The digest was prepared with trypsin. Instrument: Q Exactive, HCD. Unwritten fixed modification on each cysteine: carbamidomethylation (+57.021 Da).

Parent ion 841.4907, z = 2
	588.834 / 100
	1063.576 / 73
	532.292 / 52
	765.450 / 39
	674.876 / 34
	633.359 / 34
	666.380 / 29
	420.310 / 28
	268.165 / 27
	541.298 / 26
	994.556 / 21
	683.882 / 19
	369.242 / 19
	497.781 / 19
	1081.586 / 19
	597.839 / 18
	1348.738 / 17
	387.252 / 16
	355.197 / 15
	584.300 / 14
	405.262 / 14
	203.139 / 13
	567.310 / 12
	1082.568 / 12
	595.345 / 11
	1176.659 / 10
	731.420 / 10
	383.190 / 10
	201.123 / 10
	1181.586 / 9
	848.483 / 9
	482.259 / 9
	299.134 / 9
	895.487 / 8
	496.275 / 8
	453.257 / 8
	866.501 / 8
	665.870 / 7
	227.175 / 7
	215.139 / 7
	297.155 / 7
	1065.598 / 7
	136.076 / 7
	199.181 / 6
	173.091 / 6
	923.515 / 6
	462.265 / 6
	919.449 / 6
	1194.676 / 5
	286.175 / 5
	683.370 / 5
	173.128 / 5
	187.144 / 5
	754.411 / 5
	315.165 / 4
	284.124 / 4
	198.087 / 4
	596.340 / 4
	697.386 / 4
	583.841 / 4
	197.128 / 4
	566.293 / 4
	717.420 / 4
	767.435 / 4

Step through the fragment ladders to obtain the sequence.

Precursor: m/z 841.4907; charge: 2+; neutral mass: 1680.967 Da.

Reading the b ions from the N-terminus, with a proton (1.007) as the start:
b2 197.128: +196.121 = perhaps P + V (order unknown)
b3 268.165: +71.037 = A
b4 383.190: +115.025 = D
b5 482.259: +99.069 = V
b6 595.345: +113.086 = L/I
b7 666.380: +71.035 = A
b8 765.450: +99.070 = V
b9 866.501: +101.051 = T
b10 923.515: +57.014 = G
b11 994.556: +71.041 = A
b12 1081.586: +87.030 = S
b13 1194.676: +113.090 = L/I
The last b ion falls 469.29 short of MH+ minus water, which corresponds to an unresolved gap

Putting the steps together: {196.121}ADVLAVTGASL{469.29}. This is not a full sequence. L = Leu or Ile.

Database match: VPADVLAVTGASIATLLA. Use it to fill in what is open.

VP accounts for the 196.121 gap (calc. 196.121).
ATLLA accounts for the 469.29 gap (calc. 469.290).
Whole peptide: calculated 1680.966 Da, measured 1680.967.

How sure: very strong
Assigned peaks: b2 (197.128), y2 (203.139), b3 (268.165), PAD internal (284.124), IAT internal (286.175), a4 (355.197), b4 (383.190), b5 (482.259), PADVL internal (496.275), PADVLA internal (567.310), b6 (595.345), b7 (666.380), b8 (765.450), b9-H2O (848.483), b9 (866.501), b10 (923.515), b11 (994.556), b12-H2O (1063.576), b12 (1081.586), b13-H2O (1176.659), b13 (1194.676), b15-H2O (1348.738)